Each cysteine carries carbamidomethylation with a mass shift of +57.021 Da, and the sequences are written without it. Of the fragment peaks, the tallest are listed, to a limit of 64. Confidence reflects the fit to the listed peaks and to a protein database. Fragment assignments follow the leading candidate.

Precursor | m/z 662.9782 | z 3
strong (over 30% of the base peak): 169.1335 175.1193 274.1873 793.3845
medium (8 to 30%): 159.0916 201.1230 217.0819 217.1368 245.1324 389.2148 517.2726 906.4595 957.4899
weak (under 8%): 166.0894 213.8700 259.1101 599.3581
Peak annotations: {"274.1873": "y2", "175.1193": "y1", "793.3845": "y6", "159.0916": "imm W", "217.1368": "a2", "389.2148": "y3", "517.2726": "y4", "245.1324": "b2", "217.0819": "internal TD"}
What it could be: {"LMTEWGFTDLEFQDVR": "fairly high, 90%"}
Chemical formula: C90H131N21O28S
Share of listed intensity explained: 72%
Bond coverage: 6 of 15
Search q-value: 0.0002
Order not shown by the fragments: L1-M2, T3-L10, E11-F12

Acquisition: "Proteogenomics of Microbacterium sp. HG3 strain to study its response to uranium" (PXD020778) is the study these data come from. The sample originates from Microbacterium sp. Recorded for this sample: strain: HG3. Digestion protease: trypsin. Instrument of acquisition: Q Exactive HF.